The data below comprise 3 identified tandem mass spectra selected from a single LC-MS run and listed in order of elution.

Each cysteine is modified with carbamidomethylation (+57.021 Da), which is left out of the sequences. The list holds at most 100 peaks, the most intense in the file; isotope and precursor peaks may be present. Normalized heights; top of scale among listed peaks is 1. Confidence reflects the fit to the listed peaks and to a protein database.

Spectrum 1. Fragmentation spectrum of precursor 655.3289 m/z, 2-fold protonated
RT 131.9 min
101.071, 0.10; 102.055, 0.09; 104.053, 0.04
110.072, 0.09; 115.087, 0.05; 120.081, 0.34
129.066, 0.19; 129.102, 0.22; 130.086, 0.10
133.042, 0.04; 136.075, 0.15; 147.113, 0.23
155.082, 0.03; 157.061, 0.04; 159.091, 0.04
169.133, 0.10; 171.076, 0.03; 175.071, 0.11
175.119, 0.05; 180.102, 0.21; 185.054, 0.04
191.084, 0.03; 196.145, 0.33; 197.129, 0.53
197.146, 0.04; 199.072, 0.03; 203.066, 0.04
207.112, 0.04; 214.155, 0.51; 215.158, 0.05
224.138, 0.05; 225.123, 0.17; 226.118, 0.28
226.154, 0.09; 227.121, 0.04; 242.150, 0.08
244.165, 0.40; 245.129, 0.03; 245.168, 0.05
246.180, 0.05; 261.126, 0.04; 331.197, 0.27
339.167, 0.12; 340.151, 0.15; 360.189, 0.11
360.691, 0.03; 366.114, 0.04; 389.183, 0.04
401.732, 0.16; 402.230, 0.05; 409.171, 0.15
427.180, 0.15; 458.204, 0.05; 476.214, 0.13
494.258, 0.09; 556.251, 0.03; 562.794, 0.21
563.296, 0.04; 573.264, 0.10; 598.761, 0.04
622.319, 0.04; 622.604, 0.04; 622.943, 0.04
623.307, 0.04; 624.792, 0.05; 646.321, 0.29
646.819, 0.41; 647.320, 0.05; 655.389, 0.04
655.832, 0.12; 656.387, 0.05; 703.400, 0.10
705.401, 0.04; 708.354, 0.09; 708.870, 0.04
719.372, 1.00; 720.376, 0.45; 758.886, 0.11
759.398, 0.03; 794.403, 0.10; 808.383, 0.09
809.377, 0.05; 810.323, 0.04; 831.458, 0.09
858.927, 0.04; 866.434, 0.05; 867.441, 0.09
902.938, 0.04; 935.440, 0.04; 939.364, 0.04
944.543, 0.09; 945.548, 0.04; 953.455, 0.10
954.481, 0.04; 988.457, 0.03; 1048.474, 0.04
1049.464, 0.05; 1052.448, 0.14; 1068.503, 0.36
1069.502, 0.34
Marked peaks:
* 147.113 = y1 +K
* 244.165 = y2 +P
* 331.197 = y3 +S
* 494.258 = y4 +Y
* 622.319 = y5 +Q
* 719.372 = y6 +P
* 360.189 = y6^2+
* 866.434 = y7 +F
* 1068.503 = y9 +DS
* 242.150 = b2 +QI
* 129.102 = y1-18
* 130.086 = y1-17
* 226.154 = y2-18
* 224.138 = b2-18
* 225.123 = b2-17
* 339.167 = b3-18
* 340.151 = b3-17
* 427.180 = b4-17
* 573.264 = b5-18
* 1048.474 = b9-18
* 1049.464 = b9-17
* 101.071 = a1
* 214.155 = a2
* 646.321 = p-18^2+
* 646.819 = p-17^2+
* 175.071 = int DS-28
* 185.054 = int DS-18
* 203.066 = int DS
* 226.118 = int PQ
* 245.129 = int FP
* 389.183 = int PQY
* 476.214 = int PQYS
* 120.081 = Imm-F
* 136.075 = Imm-Y
* 215.158 = a2 isotope
* 227.121 = int PQ isotope
* 245.168 = y2 isotope
* 360.691 = y6^2+ isotope
* 647.320 = p-17^2+ isotope
* 720.376 = y6 isotope
* 1069.502 = y9 isotope
Sequence: QIDSFPQYSPK (very strong)

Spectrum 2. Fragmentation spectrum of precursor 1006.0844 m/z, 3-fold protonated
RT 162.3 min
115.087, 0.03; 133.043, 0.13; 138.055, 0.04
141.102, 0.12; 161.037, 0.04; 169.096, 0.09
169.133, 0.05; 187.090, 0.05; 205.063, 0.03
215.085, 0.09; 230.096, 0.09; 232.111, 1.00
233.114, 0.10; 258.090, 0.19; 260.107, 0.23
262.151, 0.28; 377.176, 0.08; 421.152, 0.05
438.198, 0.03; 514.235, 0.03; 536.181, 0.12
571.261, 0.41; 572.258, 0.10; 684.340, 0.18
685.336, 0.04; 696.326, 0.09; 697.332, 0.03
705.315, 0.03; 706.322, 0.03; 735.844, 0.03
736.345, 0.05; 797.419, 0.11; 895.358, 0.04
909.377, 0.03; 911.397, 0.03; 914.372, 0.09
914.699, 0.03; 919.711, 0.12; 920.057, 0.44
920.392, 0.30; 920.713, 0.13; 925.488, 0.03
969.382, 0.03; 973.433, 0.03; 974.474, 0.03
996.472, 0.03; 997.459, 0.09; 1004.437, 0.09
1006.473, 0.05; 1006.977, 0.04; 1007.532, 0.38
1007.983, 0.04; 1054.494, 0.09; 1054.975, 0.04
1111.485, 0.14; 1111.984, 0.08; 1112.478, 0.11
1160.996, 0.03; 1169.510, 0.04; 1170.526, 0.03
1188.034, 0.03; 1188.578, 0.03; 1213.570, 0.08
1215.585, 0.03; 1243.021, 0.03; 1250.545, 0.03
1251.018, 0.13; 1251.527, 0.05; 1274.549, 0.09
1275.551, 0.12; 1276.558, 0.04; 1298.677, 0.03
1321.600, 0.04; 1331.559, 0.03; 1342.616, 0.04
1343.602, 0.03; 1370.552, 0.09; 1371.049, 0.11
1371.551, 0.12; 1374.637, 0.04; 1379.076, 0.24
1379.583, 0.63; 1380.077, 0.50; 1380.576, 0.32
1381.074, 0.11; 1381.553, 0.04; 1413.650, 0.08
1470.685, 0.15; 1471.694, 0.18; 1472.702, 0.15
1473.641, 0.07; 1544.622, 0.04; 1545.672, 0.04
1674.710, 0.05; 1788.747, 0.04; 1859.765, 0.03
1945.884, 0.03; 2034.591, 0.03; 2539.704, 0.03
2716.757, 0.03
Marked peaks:
* 262.151 = y2 +SR
* 377.176 = y3 +D
* 514.235 = y4 +H
* 571.261 = y5 +G
* 684.340 = y6 +I
* 797.419 = y7 +L
* 925.488 = y8 +Q
* 1213.570 = y10 +CQ
* 1342.616 = y11 +E
* 1413.650 = y12 +A
* 1674.710 = y14 +TC
* 1788.747 = y15 +N
* 1111.485 = y19^2+
* 1250.545 = y21^2+ +YD
* 1379.076 = y23^2+ +PC
* 919.711 = y23^3+
* 260.107 = b2 +CV
* 1370.552 = y23-17^2+
* 133.043 = a1
* 232.111 = a2
* 230.096 = int PC-28
* 258.090 = int PC
* 421.152 = int PCY
* 536.181 = int PCYD
* 233.114 = a2 isotope
* 1111.984 = y19^2+ isotope
* 1112.478 = y19^2+ 2nd isotope
* 1371.049 = y23-17^2+ isotope
* 1371.551 = y23-17^2+ 2nd isotope
* 1379.583 = y23^2+ isotope
* 1380.077 = y23^2+ 2nd isotope
* 1380.576 = y23^2+ 3rd isotope
Sequence: CVPCYDNTFANTCAECQQLIGHDSR (very strong)

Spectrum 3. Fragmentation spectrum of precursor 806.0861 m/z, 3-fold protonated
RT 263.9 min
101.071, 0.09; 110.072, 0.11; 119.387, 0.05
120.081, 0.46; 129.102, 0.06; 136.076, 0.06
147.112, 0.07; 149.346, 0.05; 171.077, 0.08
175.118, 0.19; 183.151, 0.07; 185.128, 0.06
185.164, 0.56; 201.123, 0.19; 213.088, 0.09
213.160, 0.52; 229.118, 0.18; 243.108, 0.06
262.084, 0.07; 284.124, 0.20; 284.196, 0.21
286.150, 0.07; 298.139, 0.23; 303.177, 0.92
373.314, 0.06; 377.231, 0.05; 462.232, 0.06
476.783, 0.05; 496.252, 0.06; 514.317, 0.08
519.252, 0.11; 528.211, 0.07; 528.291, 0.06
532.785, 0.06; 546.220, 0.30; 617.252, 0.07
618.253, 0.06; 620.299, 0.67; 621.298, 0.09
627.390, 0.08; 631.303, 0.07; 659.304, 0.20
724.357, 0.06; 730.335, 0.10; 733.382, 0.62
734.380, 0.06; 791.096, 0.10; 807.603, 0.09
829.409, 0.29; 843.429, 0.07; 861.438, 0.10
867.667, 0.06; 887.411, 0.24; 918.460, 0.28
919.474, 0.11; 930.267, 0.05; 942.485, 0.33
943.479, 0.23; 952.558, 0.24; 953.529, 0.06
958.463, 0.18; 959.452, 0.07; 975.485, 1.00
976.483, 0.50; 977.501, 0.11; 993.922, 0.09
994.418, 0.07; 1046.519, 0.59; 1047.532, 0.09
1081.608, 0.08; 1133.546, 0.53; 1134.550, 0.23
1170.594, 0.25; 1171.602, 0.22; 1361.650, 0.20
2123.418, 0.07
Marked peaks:
* 175.118 = y1 +R
* 303.177 = y2 +Q
* 519.252 = y4 +TD
* 620.299 = y5 +T
* 733.382 = y6 +L
* 861.438 = y7 +Q
* 918.460 = y8 +G
* 975.485 = y9 +G
* 1046.519 = y10 +A
* 1133.546 = y11 +S
* 1361.650 = y13 +DL
* 213.160 = b2 +IV
* 284.196 = b3 +A
* 829.409 = b8
* 942.485 = b9 +I
* 1170.594 = b11 +ID
* 286.150 = y2-17
* 843.429 = y7-18
* 958.463 = y9-17
* 185.164 = a2
* 201.123 = int LS
* 213.088 = int PD
* 229.118 = int DI
* 243.108 = int GGQ
* 284.124 = int APD
* 546.220 = int PDAFD
* 659.304 = int PDAFDI
* 101.071 = Imm-Q
* 120.081 = Imm-F
* 621.298 = y5 isotope
* 734.380 = y6 isotope
* 976.483 = y9 isotope
* 1134.550 = y11 isotope
* 1171.602 = b11 isotope
Sequence: IVAPDAFDIIDLSAGGQLTTDQR (very strong)

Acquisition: Source organism: Homo sapiens. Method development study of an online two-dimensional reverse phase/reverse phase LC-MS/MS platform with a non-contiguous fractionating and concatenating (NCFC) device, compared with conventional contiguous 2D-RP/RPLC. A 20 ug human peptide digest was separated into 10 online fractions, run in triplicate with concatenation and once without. Recorded for this sample: fraction: 03. Fragmented using HCD.